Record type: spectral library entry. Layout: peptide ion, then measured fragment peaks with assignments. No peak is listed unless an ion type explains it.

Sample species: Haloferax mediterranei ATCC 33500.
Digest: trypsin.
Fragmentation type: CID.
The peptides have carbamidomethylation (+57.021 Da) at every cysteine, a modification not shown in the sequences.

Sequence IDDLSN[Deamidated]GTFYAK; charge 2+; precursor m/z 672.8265
moz=84.081, intensity=102, ann=imm K-17
moz=86.095, intensity=999, ann=imm L/I
moz=201.122, intensity=117, ann=a2
moz=218.147, intensity=601, ann=y2
moz=229.117, intensity=567, ann=b2
moz=344.141, intensity=826, ann=b3
moz=381.218, intensity=151, ann=y3
moz=429.231, intensity=169, ann=a4
moz=444.703, intensity=148, ann=y8^2
moz=457.229, intensity=320, ann=b4
moz=549.760, intensity=123, ann=y10-18^2
moz=629.326, intensity=171, ann=y5
moz=663.822, intensity=201, ann=prec-18^2
moz=801.386, intensity=376, ann=y7
moz=888.411, intensity=579, ann=y8
moz=1231.553, intensity=190, ann=y11
Certainty: probable